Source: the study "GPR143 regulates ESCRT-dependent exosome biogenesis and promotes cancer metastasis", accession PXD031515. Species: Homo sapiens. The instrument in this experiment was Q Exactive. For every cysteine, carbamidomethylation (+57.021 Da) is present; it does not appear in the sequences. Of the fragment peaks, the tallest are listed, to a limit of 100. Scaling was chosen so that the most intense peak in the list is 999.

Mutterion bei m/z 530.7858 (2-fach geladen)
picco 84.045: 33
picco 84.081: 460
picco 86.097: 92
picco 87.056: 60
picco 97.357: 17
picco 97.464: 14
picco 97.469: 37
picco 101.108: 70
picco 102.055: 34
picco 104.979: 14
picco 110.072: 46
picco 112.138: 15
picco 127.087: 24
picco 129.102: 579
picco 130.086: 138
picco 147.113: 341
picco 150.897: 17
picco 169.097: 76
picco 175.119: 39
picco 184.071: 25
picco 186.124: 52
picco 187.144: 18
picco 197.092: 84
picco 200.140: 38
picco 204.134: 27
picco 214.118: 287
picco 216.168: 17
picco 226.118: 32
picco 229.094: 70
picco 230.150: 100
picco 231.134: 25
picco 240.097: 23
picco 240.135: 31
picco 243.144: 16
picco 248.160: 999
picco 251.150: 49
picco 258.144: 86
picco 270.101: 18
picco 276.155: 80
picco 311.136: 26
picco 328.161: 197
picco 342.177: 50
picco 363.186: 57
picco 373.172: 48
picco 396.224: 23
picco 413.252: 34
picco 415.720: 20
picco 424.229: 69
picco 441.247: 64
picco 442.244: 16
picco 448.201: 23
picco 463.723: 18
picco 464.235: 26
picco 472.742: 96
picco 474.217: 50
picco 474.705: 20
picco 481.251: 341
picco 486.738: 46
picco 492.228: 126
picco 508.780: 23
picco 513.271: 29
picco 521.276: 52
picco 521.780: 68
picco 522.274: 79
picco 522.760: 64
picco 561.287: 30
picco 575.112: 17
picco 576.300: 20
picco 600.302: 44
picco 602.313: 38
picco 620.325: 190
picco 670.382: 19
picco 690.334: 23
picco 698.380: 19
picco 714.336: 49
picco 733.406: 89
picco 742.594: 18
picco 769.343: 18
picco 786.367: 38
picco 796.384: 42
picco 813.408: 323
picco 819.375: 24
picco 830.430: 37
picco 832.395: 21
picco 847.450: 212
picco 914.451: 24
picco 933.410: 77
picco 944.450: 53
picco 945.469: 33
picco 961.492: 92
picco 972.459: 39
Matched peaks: 147.113 is y1 +K; 248.160 is y2 +T; 620.325 is y5 +ERS; 733.406 is y6 +L; 328.161 is b3 +[+42.0106]-IGD; 441.247 is b4 +L; 813.408 is b7 +ERS; 914.451 is b8 +T; 129.102 is y1-H2O; 130.086 is y1-NH3; 230.150 is y2-H2O; 231.134 is y2-NH3; 602.313 is y5-H2O; 830.430 is y7-H2O; 415.720 is y7-H2O(2+); 796.384 is b7-NH3; 521.780 is precursor-H2O(2+); 522.274 is precursor-NH3(2+); 84.045 is imm E-H2O; 84.081 is imm K-NH3; 86.097 is imm L/I; 101.108 is imm K; 102.055 is imm E; 442.244 is b4 isotope
First choice: [+42.0106]-IGDLERSTK (confidence 95%)
Mods: acetylation on the N-terminus
Precursor error: +1.0 ppm
Intensity explained: 55%
Bonds covered: 4 of 8
Residues whose order the peaks leave open: I1-D3, E5-S7